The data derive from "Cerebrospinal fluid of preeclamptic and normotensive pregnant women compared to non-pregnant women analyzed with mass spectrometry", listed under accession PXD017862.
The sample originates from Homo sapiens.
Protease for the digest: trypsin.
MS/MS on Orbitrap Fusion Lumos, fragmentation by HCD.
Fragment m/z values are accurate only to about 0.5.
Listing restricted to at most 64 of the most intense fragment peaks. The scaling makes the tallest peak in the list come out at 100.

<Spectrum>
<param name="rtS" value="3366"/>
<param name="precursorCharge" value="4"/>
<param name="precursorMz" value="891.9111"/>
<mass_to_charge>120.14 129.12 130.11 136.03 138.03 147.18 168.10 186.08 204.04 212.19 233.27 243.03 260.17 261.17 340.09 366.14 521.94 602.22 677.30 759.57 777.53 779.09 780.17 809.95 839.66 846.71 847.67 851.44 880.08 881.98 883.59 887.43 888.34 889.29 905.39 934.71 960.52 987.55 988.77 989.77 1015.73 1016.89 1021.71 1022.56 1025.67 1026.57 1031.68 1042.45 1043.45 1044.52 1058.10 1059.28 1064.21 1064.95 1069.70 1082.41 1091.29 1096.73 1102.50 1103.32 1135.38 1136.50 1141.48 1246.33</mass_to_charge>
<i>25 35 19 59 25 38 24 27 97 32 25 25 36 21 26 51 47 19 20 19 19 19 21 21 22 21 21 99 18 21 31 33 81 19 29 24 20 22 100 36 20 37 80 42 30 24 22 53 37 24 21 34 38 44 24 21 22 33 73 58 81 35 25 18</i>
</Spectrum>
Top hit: YPNQVYYRPMDEYSNQNNFVHDCVNITIK
Probability: 99%
Could also be: n/a
PTMs: none; Elemental formula: C158H230N42O49S2; Mass error: -2.4 ppm; Bonds covered: 12 of 28; Protein match: Major prion protein (PRNP, P04156); Position in protein: 157-185; Taxon: Homo sapiens; Neutral mass: 3563.615 Da; Residues whose order the peaks leave open: Y1-N3, Y6-D11, Y13-S14, N15-N17, N18-F19, D22-T27
Ions assigned:
ion	m/z
immonium F	120.14
y1-H2O	129.12
immonium Y	136.03
y1	147.18
b2-H2O or y2-NH3	243.03
y2	260.17
y9++	521.94
b5	602.22
b12++	779.09
y15++	880.08
y8	905.39
y24+++	988.77
y25+++	1021.71
y9	1042.45
y9 iso1	1043.45
y26+++	1064.21
y18++	1069.70
b17++	1082.41
y27+++ or b27+++	1102.50
y10	1141.48